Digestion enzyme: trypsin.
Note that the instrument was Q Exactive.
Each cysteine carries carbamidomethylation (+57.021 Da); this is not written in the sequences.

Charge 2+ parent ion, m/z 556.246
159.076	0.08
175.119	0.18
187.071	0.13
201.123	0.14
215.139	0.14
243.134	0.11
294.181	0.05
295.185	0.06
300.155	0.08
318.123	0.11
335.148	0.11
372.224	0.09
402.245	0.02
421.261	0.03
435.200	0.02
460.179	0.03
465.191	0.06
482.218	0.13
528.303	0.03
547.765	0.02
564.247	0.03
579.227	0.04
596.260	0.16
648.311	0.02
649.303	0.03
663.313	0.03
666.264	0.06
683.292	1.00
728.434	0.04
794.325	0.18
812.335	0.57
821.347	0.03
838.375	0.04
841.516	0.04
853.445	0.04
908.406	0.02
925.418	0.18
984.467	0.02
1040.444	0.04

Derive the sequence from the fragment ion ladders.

Precursor m/z 556.246, charge 2+, neutral mass 1110.477 Da.

Start at 19.018 (water plus a proton) and follow the y series from the C-terminus:
y1 175.119: +156.101 = R
y2 335.148: +160.029 = C(+57.02)
y3 482.218: +147.070 = F
y4 596.260: +114.042 = N
y5 683.292: +87.032 = S
y6 812.335: +129.043 = E
y7 925.418: +113.083 = L/I
y8 1040.444: +115.026 = D
Beyond the last y ion, up to the whole peptide (MH+): 71.04 = A

Here is the b series, read from the N-terminus and starting from a proton (1.007):
b(n) 187.071: +186.064 = a mass that would fit W, or A + D, or E + G
b(n) 300.155: +113.084 = L/I

The matching sequence is ADLESNFCR, which has a calculated mass of 1110.476 Da. The steps do not tell L from I, so the letters chosen there are not shown by the ladders.

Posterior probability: 99%
Fragment assignments: 175.119 y1, 335.148 y2, 482.218 y3, 596.260 y4, 683.292 y5, 812.335 y6, 925.418 y7, 1040.444 y8, 187.071 b2, 300.155 b3, 318.123 y2-NH3, 465.191 y3-NH3, 666.264 y5-NH3, 794.325 y6-H2O, 159.076 a2, 215.139 internal LE-CO, 243.134 internal LE